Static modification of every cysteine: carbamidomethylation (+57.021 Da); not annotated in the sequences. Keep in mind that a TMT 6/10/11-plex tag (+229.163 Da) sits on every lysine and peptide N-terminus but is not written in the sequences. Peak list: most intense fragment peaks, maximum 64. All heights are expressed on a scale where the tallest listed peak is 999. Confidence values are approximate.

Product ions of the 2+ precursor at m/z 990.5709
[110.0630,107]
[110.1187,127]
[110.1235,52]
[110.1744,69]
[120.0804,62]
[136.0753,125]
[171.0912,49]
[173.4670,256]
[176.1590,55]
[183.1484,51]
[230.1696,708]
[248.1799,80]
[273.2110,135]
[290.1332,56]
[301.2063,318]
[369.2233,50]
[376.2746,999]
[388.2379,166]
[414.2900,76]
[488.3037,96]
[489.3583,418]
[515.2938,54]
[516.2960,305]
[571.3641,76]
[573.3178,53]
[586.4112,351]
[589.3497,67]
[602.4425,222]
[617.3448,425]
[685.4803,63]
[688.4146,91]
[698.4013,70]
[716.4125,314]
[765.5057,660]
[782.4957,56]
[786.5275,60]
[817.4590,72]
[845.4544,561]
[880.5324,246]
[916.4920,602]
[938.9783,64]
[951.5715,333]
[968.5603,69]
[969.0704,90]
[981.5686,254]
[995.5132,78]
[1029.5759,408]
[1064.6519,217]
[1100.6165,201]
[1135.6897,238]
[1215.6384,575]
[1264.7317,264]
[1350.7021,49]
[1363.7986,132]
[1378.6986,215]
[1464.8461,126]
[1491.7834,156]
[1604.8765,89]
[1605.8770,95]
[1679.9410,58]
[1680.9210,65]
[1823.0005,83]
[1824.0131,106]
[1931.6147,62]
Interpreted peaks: 376.2746 is y1, 489.3583 is y2, 602.4425 is y3, 765.5057 is y4, 880.5324 is y5, 951.5715 is y6, 1064.6519 is y7, 1135.6897 is y8, 1264.7317 is y9, 1363.7986 is y10, 1464.8461 is y11, 1679.9410 is y13, 301.2063 is b1, 388.2379 is b2, 516.2960 is b3, 617.3448 is b4, 716.4125 is b5, 845.4544 is b6, 916.4920 is b7, 1029.5759 is b8, 1100.6165 is b9, 1215.6384 is b10, 1378.6986 is b11, 1491.7834 is b12, 1604.8765 is b13, 698.4013 is b5-H2O, 273.2110 is a1, 488.3037 is a3, 589.3497 is a4, 688.4146 is a5, 817.4590 is a6, 1350.7021 is a11, 981.5686 is p-H2O 2+, 136.0753 is imm. Y, 230.1696 is intact tag, 1605.8770 is b13 iso1
Candidate peptides:
#1 ASQTVEALADYLIK (confidence 99%)
PTMs: only the fixed ones
Chemical formula: C84[13C]8H152N18[15N]2O27
Calculated mass: 1979.1345 Da
Precursor mass error: -3.7 ppm
Intensity explained: 81%
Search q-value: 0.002
Source protein: Profilin (CTHT_0032700, G0S593)
Location: 121-134
Species: Chaetomium thermophilum
Precursor neutral mass: 1979.127 Da
Residues whose order the peaks leave open: none

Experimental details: Taxon: Thermochaetoides thermophila. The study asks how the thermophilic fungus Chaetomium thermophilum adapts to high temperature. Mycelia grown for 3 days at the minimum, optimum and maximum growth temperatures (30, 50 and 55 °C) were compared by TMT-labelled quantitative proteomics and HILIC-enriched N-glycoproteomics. Recorded for this sample: strain: CGMCC 3.17990; material: mycelium; medium: CCM medium; time: 3 days growth; temperature: 30, 50 and 55 °C mixed in one TMT set; fraction: 10. The protein sample was treated with trypsin for digestion. Measured on Q Exactive Plus (HCD).